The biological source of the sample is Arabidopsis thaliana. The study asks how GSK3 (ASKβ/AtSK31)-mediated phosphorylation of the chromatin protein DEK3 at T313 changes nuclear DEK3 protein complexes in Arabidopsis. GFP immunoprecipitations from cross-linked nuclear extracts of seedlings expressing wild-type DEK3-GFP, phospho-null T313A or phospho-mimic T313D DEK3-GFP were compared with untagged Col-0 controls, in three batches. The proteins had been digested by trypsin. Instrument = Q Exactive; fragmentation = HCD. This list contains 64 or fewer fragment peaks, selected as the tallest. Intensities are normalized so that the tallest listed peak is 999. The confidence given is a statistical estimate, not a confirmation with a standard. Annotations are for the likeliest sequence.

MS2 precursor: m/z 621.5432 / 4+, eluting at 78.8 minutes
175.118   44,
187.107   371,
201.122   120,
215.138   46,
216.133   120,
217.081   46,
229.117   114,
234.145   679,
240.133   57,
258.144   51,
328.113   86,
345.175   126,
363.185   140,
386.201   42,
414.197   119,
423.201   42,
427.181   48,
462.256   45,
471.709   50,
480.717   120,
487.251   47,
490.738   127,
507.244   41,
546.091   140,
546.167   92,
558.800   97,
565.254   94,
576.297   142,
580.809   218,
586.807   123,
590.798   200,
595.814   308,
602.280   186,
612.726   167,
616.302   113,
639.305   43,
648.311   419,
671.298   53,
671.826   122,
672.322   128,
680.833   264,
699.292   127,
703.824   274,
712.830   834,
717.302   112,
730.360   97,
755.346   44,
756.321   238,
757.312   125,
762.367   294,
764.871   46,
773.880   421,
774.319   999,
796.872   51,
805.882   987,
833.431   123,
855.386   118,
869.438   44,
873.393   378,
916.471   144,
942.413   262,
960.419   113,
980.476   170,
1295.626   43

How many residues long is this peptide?
Number of residues: 22.

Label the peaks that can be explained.
234.145 [y2 +SK], 363.185 [y3 +E], 462.256 [y4 +V], 576.297 [y5 +N], 833.431 [y7 +KE], 980.476 [y8 +M(ox)], 490.738 [y8++], 590.798 [y10++ +TV], 1295.626 [y11 +D], 648.311 [y11++], 712.830 [y12++ +E], 762.367 [y13++ +V], 805.882 [y14++ +S], 258.144 [b2 +KE], 386.201 [b3 +Q], 487.251 [b4 +T], 602.280 [b5 +D], 717.302 [b6 +D], 774.319 [b7 +G], 873.393 [b8 +V], 960.419 [b9 +S], 480.717 [b9++], 216.133 [y2-H2O], 345.175 [y3-H2O], 916.471 [y8-CH4SO], 558.800 [y10-CH4SO++], 639.305 [y11-H2O++], 680.833 [y12-CH4SO++], 703.824 [y12-H2O++], 773.880 [y14-CH4SO++], 796.872 [y14-H2O++], 240.133 [b2-H2O], 699.292 [b6-H2O], 756.321 [b7-H2O], 855.386 [b8-H2O], 942.413 [b9-H2O], 471.709 [b9-H2O++], 187.107 [internal VS], 201.122 [internal TV], 217.081 [internal TD], 229.117 [internal VE]

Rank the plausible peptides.
1. KEQTDDGVSVEDTVM(ox)KENVESK | confident